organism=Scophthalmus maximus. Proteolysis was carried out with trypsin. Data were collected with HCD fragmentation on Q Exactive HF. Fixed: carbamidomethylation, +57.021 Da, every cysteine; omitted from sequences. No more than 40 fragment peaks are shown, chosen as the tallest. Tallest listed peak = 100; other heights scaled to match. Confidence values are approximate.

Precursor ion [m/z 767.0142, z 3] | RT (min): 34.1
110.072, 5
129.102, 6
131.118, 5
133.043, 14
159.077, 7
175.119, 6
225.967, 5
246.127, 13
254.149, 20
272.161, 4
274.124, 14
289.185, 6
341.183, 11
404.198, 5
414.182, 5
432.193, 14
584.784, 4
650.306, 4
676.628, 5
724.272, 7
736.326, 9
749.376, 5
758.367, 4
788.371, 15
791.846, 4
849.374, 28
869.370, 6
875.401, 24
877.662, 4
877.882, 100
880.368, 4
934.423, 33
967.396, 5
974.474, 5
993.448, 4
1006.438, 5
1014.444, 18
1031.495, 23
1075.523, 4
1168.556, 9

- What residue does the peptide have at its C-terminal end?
  R = arginine.

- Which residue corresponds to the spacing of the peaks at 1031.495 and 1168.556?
  Observed 137.061, residue mass 137.059, matched to histidine (H).

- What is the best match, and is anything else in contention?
  ASLCIGPEGDMHGVSPGECAVR
Probability: 0.99
Other contenders: nothing close

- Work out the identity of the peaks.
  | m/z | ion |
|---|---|
| 110.072 | imm. H |
| 133.043 | imm. C(cam) |
| 159.077 | b2 |
| 175.119 | y1 |
| 246.127 | LC-CO internal |
| 254.149 | b3-H2O |
| 272.161 | b3 |
| 274.124 | LC internal |
| 341.183 | GVSP internal |
| 404.198 | a4 |
| 414.182 | b4-H2O |
| 432.193 | b4 |
| 584.784 | y11 2+ |
| 650.306 | y12 2+ |
| 676.628 | y19 3+ |
| 736.326 | y14 2+ |
| 788.371 | y7 |
| 791.846 | y15-H2O 2+ |
| 849.374 | y16 2+ |
| 869.370 | y17-NH3 2+ |
| 875.401 | y8 |
| 877.882 | y17 2+ |
| 934.423 | y18 2+ |
| 974.474 | y9 |
| 1014.444 | y19 2+ |
| 1031.495 | y10 |
| 1168.556 | y11 |